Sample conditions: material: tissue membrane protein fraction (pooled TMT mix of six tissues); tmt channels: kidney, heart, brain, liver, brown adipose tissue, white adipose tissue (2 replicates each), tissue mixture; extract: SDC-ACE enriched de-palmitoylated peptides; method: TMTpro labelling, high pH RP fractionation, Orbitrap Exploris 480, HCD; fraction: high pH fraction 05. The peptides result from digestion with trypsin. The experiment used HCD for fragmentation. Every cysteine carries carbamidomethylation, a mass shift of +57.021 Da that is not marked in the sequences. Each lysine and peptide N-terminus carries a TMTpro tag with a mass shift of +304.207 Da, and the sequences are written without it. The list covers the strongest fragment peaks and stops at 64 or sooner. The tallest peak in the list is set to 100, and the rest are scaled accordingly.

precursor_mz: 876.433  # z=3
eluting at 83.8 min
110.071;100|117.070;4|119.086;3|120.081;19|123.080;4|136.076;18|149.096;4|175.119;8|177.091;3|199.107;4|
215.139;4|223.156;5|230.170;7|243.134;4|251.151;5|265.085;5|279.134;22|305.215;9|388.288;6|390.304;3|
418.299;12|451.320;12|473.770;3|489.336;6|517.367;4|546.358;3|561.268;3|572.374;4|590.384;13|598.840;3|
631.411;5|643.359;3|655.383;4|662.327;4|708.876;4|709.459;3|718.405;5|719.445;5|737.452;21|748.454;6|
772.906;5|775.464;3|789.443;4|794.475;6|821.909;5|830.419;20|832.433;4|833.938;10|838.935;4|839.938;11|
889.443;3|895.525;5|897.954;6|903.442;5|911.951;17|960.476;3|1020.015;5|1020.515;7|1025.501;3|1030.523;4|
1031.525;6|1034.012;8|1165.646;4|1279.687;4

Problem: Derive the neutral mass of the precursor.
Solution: It is 2626.277 Da, since (m/z − 1.00728) × 3 gives that value.

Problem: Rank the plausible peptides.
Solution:
#1 LATFPTTENHQDYPFHIEY (prob. 0.99)

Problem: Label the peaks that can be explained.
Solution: 110.071 = immonium H; 120.081 = immonium F; 136.076 = immonium Y; 199.107 = int PT; 215.139 = int IE-CO; 223.156 = int HI-CO; 243.134 = int IE; 251.151 = int HI; 305.215 = intact tag; 390.304 = a(1); 418.299 = b(1); 489.336 = b(2); 561.268 = y(4); 572.374 = b(3)-H2O; 590.384 = b(3); 708.876 = b(10)++; 709.459 = a(4); 719.445 = b(4)-H2O; 737.452 = b(4); 772.906 = b(11)++; 821.909 = b(12)-NH3++; 830.419 = b(12)++; 903.442 = b(13)-NH3++; 911.951 = b(13)++; 960.476 = b(14)++; 1025.501 = b(15)-NH3++; 1034.012 = b(15)++; 1165.646 = b(8); 1279.687 = b(9)

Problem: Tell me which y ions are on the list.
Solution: y4.

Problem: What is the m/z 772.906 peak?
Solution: The peak at m/z 772.906 is assigned to b(11)++, which represents the first 11 residues (LATFPTTENHQ), charge 2+.

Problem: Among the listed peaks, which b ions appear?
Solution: b1, b2, b3, b4, b8, b9, b10, b11, b12, b13, b14 and b15.